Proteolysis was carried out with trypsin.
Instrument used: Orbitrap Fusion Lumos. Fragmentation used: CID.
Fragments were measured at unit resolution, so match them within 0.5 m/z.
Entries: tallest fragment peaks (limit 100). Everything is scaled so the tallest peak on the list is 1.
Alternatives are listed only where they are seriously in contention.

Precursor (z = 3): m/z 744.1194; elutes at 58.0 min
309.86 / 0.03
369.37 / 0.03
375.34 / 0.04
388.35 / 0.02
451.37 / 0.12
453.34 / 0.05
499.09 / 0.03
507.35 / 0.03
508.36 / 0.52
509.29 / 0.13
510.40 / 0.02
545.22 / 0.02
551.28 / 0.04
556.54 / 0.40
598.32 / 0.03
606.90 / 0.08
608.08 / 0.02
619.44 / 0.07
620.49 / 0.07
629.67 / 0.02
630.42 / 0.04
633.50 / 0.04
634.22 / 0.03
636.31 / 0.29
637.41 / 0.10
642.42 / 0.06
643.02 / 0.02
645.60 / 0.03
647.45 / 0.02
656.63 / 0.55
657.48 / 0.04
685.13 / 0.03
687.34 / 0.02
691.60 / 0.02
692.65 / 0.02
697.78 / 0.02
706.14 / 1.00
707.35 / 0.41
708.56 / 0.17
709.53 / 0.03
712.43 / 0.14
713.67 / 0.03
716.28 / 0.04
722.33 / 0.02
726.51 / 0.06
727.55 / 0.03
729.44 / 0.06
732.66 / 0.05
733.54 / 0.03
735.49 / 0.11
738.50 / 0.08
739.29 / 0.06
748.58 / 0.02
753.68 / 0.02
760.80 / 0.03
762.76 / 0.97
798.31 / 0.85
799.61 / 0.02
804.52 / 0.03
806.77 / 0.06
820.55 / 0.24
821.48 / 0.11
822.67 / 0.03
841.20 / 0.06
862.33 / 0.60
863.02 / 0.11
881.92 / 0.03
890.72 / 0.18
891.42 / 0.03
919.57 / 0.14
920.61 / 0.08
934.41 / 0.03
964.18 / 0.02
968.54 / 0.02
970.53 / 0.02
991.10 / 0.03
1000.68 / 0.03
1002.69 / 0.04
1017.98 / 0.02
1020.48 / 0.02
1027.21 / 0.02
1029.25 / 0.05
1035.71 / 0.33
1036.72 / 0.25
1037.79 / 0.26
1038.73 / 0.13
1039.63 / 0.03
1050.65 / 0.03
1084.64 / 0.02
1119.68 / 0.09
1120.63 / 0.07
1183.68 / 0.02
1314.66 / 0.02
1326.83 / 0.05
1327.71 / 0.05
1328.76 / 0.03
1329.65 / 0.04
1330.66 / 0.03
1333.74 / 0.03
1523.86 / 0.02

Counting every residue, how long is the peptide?
The peptide is 12 residues long.

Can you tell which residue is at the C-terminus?
Lysine, K.

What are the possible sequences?
(+304.21)-K(+304.21)MQDTVVLAQGK(+304.21)
Estimated confidence: near certain

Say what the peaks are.
y1 at 451.37; y2 at 508.36; y2 isotope at 509.29; b4++ at 556.54; b5++ at 606.90; y3 at 636.31; y3 isotope at 637.41; b6++ at 656.63; b7++ at 706.14; b8++ at 762.76; b9++ at 798.31; y5 at 820.55; y5 isotope at 821.48; b10++ at 862.33; b11++ at 890.72; y6 at 919.57; y6 isotope at 920.61; a3 at 968.54; y8 at 1119.68; y8 isotope at 1120.63; b8 at 1523.86

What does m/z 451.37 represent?
That peak, m/z 451.37, is y1: the last residue (K), charge 1+.

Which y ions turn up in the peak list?
y1, y2, y3, y5, y6 and y8.

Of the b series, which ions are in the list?
b4, b5, b6, b7, b8, b9, b10 and b11.